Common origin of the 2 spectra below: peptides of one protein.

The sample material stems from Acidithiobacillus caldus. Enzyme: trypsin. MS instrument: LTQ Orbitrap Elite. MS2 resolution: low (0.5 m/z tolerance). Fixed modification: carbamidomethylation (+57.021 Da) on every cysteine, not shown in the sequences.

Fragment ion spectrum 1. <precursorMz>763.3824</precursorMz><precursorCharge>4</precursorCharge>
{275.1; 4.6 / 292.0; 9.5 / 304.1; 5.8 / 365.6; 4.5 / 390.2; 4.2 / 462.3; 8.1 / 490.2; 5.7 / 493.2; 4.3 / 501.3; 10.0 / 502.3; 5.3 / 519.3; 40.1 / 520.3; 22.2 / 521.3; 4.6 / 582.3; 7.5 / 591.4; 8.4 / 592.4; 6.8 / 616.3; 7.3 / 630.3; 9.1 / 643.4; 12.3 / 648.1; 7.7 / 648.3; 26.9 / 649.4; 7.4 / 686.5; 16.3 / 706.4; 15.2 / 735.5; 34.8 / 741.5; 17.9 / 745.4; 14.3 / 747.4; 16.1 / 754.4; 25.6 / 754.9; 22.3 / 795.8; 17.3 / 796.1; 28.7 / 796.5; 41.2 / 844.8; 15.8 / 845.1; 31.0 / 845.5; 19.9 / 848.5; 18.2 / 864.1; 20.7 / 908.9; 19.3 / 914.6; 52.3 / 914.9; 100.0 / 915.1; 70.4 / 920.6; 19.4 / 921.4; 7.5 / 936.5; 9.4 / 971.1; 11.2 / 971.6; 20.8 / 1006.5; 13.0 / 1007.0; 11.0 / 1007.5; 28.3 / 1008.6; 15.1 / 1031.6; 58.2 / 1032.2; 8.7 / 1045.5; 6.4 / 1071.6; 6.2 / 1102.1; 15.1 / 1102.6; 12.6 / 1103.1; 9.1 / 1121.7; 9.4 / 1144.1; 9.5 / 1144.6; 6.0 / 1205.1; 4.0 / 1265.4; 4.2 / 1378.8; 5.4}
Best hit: YQPQLDALRETVESLQSMLTVEGGTER
Probability correct: 0.99
Lower-ranked matches: none
Peak assignments: 304.1 = y2 | 462.3 = y4 | 519.3 = y5 | 648.3 = y6 | 747.4 = y7 | 848.5 = y8 | 754.4 = y14++ | 845.5 = y23+++ | 920.6 = y25+++ | 292.0 = b2 | 630.3 = b5 | 745.4 = b6 | 936.5 = b16++ | 1045.5 = b18++ | 1102.1 = b19++ | 501.3 = y5-H2O | 275.1 = b2-NH3 | 971.1 = b17-H2O++ | 649.4 = y6 isotope

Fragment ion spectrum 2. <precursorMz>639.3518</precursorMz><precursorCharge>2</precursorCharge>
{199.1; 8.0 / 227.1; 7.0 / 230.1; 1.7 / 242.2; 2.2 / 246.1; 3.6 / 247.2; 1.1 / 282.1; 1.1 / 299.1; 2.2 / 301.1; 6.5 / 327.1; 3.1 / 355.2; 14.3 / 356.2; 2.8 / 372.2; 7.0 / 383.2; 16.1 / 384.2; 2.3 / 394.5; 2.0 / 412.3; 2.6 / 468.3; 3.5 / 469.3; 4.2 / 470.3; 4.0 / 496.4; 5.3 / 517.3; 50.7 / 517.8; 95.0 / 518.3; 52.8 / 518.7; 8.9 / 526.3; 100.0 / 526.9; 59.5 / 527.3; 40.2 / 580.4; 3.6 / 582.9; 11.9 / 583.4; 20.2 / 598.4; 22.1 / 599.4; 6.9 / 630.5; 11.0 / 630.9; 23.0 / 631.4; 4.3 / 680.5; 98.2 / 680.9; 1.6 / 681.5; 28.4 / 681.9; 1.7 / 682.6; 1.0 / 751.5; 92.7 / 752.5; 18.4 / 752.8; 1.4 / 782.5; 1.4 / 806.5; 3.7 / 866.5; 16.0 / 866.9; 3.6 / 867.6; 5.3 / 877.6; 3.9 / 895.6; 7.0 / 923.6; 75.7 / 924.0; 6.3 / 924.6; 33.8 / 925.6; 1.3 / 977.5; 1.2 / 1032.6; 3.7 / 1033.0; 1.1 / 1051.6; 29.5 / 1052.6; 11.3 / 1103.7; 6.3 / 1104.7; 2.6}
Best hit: LIQGDAPSLHAR
Probability correct: 0.99
Lower-ranked matches: none
Peak assignments: 246.1 = y2 | 383.2 = y3 | 496.4 = y4 | 583.4 = y5 | 680.5 = y6 | 751.5 = y7 | 866.5 = y8 | 923.6 = y9 | 1051.6 = y10 | 526.3 = y10++ | 582.9 = y11++ | 227.1 = b2 | 355.2 = b3 | 412.3 = b4 | 598.4 = b6 | 782.5 = b8 | 895.6 = b9 | 1032.6 = b10 | 1103.7 = b11 | 580.4 = b6-H2O | 877.6 = b9-H2O | 199.1 = a2 | 327.1 = a3 | 630.5 = precursor-H2O++ | 356.2 = b3 isotope | 599.4 = b6 isotope | 752.5 = y7 isotope | 1052.6 = y10 isotope | 1104.7 = b11 isotope

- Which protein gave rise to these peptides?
  Uncharacterized protein (BAE27_08040, A0A1E7YMT1).

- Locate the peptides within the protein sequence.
  YQPQLDALRETVESLQSMLTVEGGTER (62-88), LIQGDAPSLHAR (201-212).

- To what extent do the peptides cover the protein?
  7% (39 of 567 residues).